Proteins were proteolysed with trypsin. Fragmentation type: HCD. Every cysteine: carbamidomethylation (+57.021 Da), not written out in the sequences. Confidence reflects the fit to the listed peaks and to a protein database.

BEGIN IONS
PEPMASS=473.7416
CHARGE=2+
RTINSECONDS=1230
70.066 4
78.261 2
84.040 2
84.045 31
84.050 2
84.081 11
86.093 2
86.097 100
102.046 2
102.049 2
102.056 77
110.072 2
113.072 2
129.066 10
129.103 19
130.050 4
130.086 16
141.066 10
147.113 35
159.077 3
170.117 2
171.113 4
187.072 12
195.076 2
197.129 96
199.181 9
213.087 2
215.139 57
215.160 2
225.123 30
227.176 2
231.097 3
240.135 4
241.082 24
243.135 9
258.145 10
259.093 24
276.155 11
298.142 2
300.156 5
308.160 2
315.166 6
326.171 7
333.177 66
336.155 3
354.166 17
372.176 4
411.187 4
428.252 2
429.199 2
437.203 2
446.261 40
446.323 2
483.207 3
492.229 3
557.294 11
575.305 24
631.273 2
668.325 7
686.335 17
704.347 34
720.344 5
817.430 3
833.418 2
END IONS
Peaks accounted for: imm. E-18 84.045; imm. K-17 84.081; imm. L/I 86.097; a1 102.056; y1-18 129.103; y1-17 130.086; y1 147.113; GE-28 internal 159.077; LG internal 171.113; GE internal 187.072; a2 215.139; b2-18 225.123; EE-28 internal 231.097; EE-18 internal 241.082; b2 243.135; y2-18 258.145; EE internal 259.093; y2 276.155; ELG internal 300.156; y3-18 315.166; y3 333.177; b3-18 354.166; b3 372.176; y4-18 428.252; EELG internal 429.199; y4 446.261; b4-18 483.207; y5-18 557.294; y5 575.305; y6-18 686.335; y6 704.347; y7 817.430
Plausible peptides: {"ELEELGEK": "99%"}
Modifications: none
Mass error: +3.3 ppm
Observed mass: 945.469 Da